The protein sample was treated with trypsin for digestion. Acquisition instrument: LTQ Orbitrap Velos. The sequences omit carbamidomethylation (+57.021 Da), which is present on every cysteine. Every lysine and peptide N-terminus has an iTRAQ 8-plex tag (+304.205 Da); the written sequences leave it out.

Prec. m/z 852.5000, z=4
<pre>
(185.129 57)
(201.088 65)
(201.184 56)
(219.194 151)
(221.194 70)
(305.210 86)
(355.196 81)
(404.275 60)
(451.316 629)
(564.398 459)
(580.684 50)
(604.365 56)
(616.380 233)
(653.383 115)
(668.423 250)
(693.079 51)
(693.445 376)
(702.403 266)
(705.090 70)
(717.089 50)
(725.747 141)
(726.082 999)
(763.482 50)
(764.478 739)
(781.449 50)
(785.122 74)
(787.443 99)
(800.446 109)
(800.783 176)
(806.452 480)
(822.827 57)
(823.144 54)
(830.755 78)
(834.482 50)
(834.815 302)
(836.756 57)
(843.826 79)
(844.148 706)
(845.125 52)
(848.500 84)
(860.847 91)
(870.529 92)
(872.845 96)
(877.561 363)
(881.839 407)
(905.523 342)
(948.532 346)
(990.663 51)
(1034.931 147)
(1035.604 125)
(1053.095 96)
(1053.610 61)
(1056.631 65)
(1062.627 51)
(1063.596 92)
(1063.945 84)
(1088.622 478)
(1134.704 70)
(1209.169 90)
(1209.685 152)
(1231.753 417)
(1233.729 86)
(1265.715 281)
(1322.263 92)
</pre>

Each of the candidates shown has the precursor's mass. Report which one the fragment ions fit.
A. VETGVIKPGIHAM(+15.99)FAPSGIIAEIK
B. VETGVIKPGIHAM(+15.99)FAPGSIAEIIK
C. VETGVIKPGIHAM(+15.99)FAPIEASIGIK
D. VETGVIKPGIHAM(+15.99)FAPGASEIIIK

A fits best. The counts of b and y ions that match are 27 for A, 23 for B, 17 for C and 17 for D.

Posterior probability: 0.99
Interpreted peaks: [(185.129, "int(IA)"), (201.088, "int(AE)"), (305.210, "cleaved tag"), (355.196, "int(PSGI)"), (404.275, "b1"), (451.316, "y1"), (564.398, "y2"), (580.684, "b11^3"), (604.365, "b12^3"), (616.380, "y9^2"), (653.383, "b13^3"), (668.423, "b7^2"), (693.445, "y3"), (702.403, "b14^3"), (726.082, "b15^3"), (764.478, "y4"), (787.443, "b17^3"), (806.452, "b18^3"), (844.148, "b19^3"), (870.529, "b11^2"), (877.561, "y5"), (881.839, "b20^3"), (905.523, "b21^3"), (948.532, "b22^3"), (1053.095, "b14^2"), (1088.622, "b15^2"), (1134.704, "y8"), (1209.169, "b18^2"), (1231.753, "y9"), (1265.715, "b19^2"), (1322.263, "b20^2")]